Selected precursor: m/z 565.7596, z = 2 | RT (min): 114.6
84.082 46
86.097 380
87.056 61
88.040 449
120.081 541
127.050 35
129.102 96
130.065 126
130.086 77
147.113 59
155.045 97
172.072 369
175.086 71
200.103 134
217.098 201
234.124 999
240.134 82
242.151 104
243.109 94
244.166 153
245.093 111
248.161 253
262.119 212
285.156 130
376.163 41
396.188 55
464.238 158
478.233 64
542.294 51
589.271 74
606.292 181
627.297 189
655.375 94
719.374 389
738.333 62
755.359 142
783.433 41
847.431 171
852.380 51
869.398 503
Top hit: NFNQYSETK (firm, 99%)
PTMs: none; Elemental formula: C49H71N13O18; Mass error: +0.6 ppm; Bond coverage: 6 of 8
Assigned peaks: 147.113 is y1, 248.161 is y2, 464.238 is y4, 627.297 is y5, 755.359 is y6, 869.398 is y7, 262.119 is b2, 376.163 is b3, 129.102 is y1-H2O, 130.086 is y1-NH3, 738.333 is y6-NH3, 852.380 is y7-NH3, 245.093 is b2-NH3, 87.056 is a1, 234.124 is a2, 243.109 is int NQ, 84.082 is immonium K-NH3, 120.081 is immonium F

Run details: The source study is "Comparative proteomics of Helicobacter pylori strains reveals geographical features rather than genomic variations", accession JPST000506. Sample conditions: organism: Helicobacter pylori. Cleaved with trypsin.